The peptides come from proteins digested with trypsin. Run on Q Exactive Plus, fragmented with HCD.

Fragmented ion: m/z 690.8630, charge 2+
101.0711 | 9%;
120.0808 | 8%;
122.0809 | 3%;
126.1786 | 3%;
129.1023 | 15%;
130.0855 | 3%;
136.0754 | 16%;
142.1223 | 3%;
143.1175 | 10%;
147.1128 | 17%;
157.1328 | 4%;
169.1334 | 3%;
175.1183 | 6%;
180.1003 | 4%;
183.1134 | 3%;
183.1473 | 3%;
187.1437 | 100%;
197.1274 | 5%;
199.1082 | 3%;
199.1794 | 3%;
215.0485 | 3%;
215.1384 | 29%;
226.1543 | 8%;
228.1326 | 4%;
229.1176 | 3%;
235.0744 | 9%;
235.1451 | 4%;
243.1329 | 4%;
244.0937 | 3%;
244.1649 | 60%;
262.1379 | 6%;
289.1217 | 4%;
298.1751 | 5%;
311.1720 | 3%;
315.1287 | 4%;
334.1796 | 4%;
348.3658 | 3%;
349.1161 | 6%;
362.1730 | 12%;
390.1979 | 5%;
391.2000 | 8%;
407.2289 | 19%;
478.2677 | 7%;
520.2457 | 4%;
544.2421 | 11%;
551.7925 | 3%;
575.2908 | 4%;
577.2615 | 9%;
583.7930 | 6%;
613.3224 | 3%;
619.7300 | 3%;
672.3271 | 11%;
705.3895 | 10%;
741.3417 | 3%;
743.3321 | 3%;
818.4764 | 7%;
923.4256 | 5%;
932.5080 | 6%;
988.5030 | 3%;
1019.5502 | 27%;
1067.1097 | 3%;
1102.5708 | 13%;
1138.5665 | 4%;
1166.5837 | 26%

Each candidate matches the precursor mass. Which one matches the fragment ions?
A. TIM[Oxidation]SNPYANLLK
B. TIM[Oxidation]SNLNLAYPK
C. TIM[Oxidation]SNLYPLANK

Answer: B

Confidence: 0.99
Marked peaks:
147.1128 → y1
244.1649 → y2
407.2289 → y3
478.2677 → y4
705.3895 → y6
818.4764 → y7
932.5080 → y8
1019.5502 → y9
1166.5837 → y10
583.7930 → y10 2+
215.1384 → b2
362.1730 → b3
129.1023 → y1-H2O
130.0855 → y1-NH3
226.1543 → y2-H2O
390.1979 → y3-NH3
551.7925 → y10-CH4SO 2+
575.2908 → y10-NH3 2+
197.1274 → b2-H2O
298.1751 → b3-CH4SO
187.1437 → a2
334.1796 → a3
228.1326 → internal NL
235.0744 → internal M[Oxidation]S
349.1161 → internal M[Oxidation]SN
136.0754 → immonium Y